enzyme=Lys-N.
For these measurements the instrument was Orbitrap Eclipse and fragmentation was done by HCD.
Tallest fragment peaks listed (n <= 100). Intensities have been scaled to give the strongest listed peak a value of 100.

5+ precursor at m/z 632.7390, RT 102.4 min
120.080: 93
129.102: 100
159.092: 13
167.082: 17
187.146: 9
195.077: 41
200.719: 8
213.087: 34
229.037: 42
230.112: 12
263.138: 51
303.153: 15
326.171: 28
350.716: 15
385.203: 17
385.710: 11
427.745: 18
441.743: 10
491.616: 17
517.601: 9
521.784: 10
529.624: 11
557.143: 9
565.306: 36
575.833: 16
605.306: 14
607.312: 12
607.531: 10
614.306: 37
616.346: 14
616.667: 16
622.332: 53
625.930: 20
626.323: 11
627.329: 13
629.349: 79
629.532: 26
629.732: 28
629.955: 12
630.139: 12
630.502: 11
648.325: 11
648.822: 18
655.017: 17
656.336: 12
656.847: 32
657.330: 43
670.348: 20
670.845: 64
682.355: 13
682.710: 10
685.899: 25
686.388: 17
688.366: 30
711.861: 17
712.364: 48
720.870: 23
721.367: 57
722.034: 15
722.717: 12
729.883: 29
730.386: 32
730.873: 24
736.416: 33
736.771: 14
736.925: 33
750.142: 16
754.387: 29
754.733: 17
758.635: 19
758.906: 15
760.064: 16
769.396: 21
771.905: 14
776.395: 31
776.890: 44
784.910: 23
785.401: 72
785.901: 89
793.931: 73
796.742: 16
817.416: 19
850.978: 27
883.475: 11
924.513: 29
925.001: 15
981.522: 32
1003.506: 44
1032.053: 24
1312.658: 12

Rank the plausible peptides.
KLNEHFLNTTDFLDTIKSNLDRALGRQ - secure, 99%

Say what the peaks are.
y6²⁺: 350.716
y9²⁺: 521.784
y10²⁺: 565.306
y11²⁺: 629.349
y12²⁺: 685.899
y13²⁺: 736.416
y14²⁺: 793.931
y14³⁺: 529.624
y16³⁺: 616.346
y17²⁺: 981.522
y18²⁺: 1032.053
y18³⁺: 688.366
y20³⁺: 760.064
b5: 622.332
b6: 769.396
b6²⁺: 385.203
b7²⁺: 441.743
b11²⁺: 657.330
b12²⁺: 730.873
b5-NH3: 605.306
b5-NH3²⁺: 303.153
b11-H2O²⁺: 648.325
b11-NH3²⁺: 648.822
F immonium: 120.080

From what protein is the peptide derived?
Isocitrate dehydrogenase [NADP], mitochondrial (IDH2, P48735), residues 426 to 452.

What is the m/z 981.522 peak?
The ion y17²⁺ gives the peak at m/z 981.522; it corresponds to the last 17 residues (DFLDTIKSNLDRALGRQ), charge 2+.